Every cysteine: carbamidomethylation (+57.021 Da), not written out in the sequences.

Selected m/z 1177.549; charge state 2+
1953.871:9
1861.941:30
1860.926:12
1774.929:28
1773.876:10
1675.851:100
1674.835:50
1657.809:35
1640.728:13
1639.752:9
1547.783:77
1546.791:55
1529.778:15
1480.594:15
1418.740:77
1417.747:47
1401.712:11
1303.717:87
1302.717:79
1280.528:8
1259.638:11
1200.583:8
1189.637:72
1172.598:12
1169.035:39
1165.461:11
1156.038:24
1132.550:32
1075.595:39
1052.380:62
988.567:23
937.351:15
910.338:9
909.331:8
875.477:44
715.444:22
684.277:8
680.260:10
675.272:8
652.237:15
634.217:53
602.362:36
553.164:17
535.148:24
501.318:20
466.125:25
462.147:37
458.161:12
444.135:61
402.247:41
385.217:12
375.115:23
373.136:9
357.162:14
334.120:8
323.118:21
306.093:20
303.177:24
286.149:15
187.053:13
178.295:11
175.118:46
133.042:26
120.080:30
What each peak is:
ion	m/z
immonium F	120.080
immonium C(cam)	133.042
y1	175.118
b2-H2O	187.053
y2-NH3	286.149
y2	303.177
b3-H2O	334.120
QED internal	373.136
y3-NH3	385.217
y3	402.247
y4	501.318
y5	602.362
b6	680.260
y6	715.444
y7	875.477
b8	937.351
y8	988.567
b9	1052.380
y9	1075.595
b10	1165.461
p-NH3^2	1169.035
y10-NH3	1172.598
y10	1189.637
y11	1302.717
y11 13C	1303.717
y12	1417.747
y12 13C	1418.740
y13-NH3	1529.778
y13	1546.791
y13 13C	1547.783
y14-NH3	1657.809
y14	1674.835
y14 13C	1675.851
Shortlist:
1) M[Oxidation]GFCS[Dehydrated]VQEDINSLCLTVVQR (weak)

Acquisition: Derived from Mus musculus. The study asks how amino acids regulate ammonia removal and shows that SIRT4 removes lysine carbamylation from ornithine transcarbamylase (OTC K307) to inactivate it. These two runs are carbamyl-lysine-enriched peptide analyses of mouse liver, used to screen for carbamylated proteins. Sample details: material: liver; extract: carbamyl-lysine peptide immunoenrichment. The peptides result from digestion with trypsin. For these measurements the instrument was Orbitrap Fusion Lumos and fragmentation was done by HCD.